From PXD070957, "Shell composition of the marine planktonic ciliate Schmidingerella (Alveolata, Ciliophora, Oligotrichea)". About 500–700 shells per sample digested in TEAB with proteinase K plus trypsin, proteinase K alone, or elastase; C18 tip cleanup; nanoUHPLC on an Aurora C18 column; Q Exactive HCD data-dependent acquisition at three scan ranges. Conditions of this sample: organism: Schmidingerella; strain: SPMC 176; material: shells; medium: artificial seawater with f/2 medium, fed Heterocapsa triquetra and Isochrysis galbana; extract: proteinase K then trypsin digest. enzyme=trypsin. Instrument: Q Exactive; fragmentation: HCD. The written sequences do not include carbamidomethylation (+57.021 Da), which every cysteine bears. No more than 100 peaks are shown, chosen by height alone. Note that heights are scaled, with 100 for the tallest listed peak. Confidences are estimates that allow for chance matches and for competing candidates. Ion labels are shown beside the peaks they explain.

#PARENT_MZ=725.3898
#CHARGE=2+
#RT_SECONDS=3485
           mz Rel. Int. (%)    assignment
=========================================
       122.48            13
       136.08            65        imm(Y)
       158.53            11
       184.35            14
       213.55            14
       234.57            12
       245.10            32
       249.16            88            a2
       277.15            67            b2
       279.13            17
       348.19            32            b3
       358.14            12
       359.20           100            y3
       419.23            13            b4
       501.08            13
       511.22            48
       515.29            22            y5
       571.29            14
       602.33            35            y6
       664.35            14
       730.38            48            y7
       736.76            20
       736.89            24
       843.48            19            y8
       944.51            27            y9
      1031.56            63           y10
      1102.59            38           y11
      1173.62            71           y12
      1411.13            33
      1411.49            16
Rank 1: IYAASTLQSGVPSR
Match confidence: confident
Calculated monoisotopic mass: 1448.7623 Da
Cleavage: one end was not made by the enzyme